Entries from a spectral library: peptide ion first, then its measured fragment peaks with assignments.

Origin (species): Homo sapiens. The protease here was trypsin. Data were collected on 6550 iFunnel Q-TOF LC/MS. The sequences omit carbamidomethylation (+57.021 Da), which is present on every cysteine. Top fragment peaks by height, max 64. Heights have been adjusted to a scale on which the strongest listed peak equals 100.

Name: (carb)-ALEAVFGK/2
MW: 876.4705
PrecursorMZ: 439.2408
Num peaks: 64
102.054 57 imm E
115.049 42 b1
132.100 17
133.044 37
136.075 62
157.131 59
171.608 30
185.128 100
186.621 21
195.106 25
199.108 30
204.135 53 y2
211.141 17
214.114 77
226.093 37
228.133 46 b2
245.113 27
260.052 30
272.156 31
286.174 32
301.196 30
314.171 45 internal-LEA
340.143 26
342.810 40
348.226 40
351.197 29 y3
357.173 49 b3
357.246 62
358.257 30
373.211 69 y7-H2O++
380.734 19
382.205 53
395.150 65
407.456 31
409.232 43
417.735 66
428.179 50
428.211 28 b4
430.728 29 precursor-NH3++
432.276 34
432.864 34
434.458 56
449.884 36
457.738 61
486.311 78
487.654 60
490.197 18
496.773 20
521.305 83 y5
537.218 15
547.894 23
561.177 16
588.195 24
620.931 16
633.321 25 y6-NH3
650.344 36 y6
688.403 20
715.315 40
719.366 40
763.437 15 y7
763.481 19
764.441 43
1016.597 16
1239.501 17
How sure: fairly confident